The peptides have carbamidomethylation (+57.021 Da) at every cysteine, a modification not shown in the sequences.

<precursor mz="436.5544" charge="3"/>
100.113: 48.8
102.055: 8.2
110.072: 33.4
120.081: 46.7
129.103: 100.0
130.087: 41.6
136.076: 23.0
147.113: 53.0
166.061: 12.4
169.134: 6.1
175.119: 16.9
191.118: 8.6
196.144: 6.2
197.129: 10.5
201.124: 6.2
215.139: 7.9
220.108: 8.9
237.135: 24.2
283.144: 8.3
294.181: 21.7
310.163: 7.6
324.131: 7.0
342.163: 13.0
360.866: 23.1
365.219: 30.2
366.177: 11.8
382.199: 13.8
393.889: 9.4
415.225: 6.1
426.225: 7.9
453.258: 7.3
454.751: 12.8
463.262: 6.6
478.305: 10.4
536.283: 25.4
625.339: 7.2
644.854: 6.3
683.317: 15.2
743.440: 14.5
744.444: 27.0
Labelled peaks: 147.113 = y1 | 294.181 = y2 | 365.219 = y3 | 478.305 = y4 | 625.339 = y5 | 237.135 = b2 | 366.177 = b3 | 536.283 = b5 | 683.317 = b6 | 342.163 = b6++ | 129.103 = y1-H2O | 130.087 = y1-NH3 | 415.225 = precursor-CH4SO+++ | 102.055 = immonium E | 110.072 = immonium H | 120.081 = immonium F
Candidate sequences:
  VHELGM[Oxidation]M[Oxidation]IAFK - confident, 99%
Modifications: oxidation on M6 and oxidation on M7 | Calculated mass: 1306.6414 Da | Mass error: +0.0 ppm | Intensity explained: 59% | Bonds covered: 8 of 10 | Neutral mass: 1306.641 Da | Order not fixed by the main ion series: V1-H2, L4-G5

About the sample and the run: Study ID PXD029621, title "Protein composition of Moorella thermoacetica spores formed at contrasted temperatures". Sample source (organism): Moorella thermoacetica ATCC 39073. The study asks how sporulation temperature affects the structure and protein composition of Moorella thermoacetica spores. Spores were produced at the optimal (55 °C) or low-limit (45 °C) temperature, and total spore protein extracts were compared by label-free shotgun proteomics on three biological replicates per temperature. Conditions of this sample: strain: ATCC 39073; material: spores; treatment: sporulation at 55 °C; medium: meat liver agar; extract: total spore protein extract. Cleaved with trypsin. Spectra from Exactive Plus, fragmentation method HCD.